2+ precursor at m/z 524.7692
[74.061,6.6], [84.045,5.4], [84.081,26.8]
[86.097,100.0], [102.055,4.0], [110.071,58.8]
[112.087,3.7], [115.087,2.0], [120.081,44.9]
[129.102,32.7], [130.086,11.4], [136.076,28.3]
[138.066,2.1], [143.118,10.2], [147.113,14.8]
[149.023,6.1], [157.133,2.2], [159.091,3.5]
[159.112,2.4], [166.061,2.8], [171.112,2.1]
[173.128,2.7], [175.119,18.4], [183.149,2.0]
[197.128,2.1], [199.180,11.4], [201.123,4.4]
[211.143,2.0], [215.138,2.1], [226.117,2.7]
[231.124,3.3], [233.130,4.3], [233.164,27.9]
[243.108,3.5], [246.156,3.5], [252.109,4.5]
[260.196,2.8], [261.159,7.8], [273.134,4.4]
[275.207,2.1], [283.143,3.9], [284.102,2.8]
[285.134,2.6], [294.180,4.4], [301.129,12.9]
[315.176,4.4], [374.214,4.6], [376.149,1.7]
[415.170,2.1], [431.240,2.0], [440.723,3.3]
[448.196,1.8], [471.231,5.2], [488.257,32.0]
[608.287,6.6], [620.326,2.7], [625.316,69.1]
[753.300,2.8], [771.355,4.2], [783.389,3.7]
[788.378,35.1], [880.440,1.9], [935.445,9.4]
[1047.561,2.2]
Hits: {"LFYHNQAR": "near certain, 99%"}
Modified residues: none | Molecular formula: C48H69N15O12 | Precursor mass error: -1.1 ppm | Backbone bonds with an ion: 7 of 7 | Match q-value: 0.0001 | Source protein: Nuclear transport factor 2 (Q15ES0) | Residues: 35-42 | Residues whose order the peaks leave open: none
Assignments: 86.097 is imm L/I, 625.316 is y5+, 110.071 is imm H, 120.081 is imm F, 788.378 is y6+, 488.257 is y4+, 136.076 is imm Y, 233.164 is a2+, 175.119 is y1+, 301.129 is YH internal, 935.445 is y7+, 261.159 is b2+, 608.287 is y5-NH3+, 84.045 is imm Q-NH3, 471.231 is y4-NH3+, 374.214 is y3+, 252.109 is HN internal, 273.134 is YH-CO internal, 771.355 is y6-NH3+, 112.087 is imm R-NH3, 246.156 is y2+, 243.108 is NQ internal, 415.170 is YHN internal, 448.196 is FYH internal

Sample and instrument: The sample was obtained from Schistosoma mansoni. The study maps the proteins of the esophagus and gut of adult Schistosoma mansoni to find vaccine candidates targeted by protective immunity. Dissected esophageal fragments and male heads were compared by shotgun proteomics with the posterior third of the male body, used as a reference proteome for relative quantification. Sample details: material: male posterior third (back end); time: adult, 45 days after mouse infection; sex: male. Digestion: trypsin.